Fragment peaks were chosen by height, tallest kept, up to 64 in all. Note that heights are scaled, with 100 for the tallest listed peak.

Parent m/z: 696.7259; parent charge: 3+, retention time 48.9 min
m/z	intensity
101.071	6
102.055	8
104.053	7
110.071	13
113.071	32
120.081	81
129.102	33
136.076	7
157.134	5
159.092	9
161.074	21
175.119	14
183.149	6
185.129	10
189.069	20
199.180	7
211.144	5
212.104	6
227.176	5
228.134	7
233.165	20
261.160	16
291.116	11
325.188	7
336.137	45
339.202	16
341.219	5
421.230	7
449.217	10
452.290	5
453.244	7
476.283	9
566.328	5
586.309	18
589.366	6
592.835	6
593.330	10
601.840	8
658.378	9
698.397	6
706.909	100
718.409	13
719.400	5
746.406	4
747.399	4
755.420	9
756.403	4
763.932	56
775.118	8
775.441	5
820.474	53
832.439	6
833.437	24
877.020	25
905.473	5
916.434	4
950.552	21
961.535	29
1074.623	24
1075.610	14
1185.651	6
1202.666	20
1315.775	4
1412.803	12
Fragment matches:
175.119,y(1)
476.283,y(4)
589.366,y(5)
718.409,y(6)
833.437,y(7)
961.535,y(8)
1074.623,y(9)
1202.666,y(10)
601.840,y(10)(2+)
1315.775,y(11)
658.378,y(11)(2+)
1412.803,y(12)
706.909,y(12)(2+)
763.932,y(13)(2+)
820.474,y(14)(2+)
877.020,y(15)(2+)
950.552,y(16)(2+)
189.069,b(2)
336.137,b(3)
449.217,b(4)
1185.651,y(10)-NH3
592.835,y(10)-H2O(2+)
593.330,y(10)-NH3(2+)
698.397,y(12)-NH3(2+)
755.420,y(13)-NH3(2+)
161.074,a(2)
421.230,a(4)
183.149,internal-PL-CO
199.180,internal-LL-CO
211.144,internal-PL
212.104,internal-NP
227.176,internal-LL
228.134,internal-LN
233.165,internal-FL-CO
261.160,internal-FL
325.188,internal-LNP
339.202,internal-PLQ
341.219,internal-LLN
452.290,internal-PLQL
453.244,internal-NPLQ
101.071,Imm-Q
102.055,Imm-E
104.053,Imm-M
120.081,Imm-F
Putative IDs: {"GMFLLNPLQLKDELTSIR": "99%"}
Mods: none; Chemical formula: C94H158N24O27S; Theoretical neutral mass: 2087.1449 Da; Error: +5.3 ppm; Intensity explained: 80%; Organism: Akkermansia muciniphila

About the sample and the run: The sample was taken from Akkermansia muciniphila ATCC BAA-835. Recorded for this sample: strain: MucT (ATCC BAA-835); material: cells; medium: basal medium; treatment: vehicle control; time: 21 h. For digestion, trypsin was used. The fragmentation method was HCD, and the measurements were made on Orbitrap Exploris 480.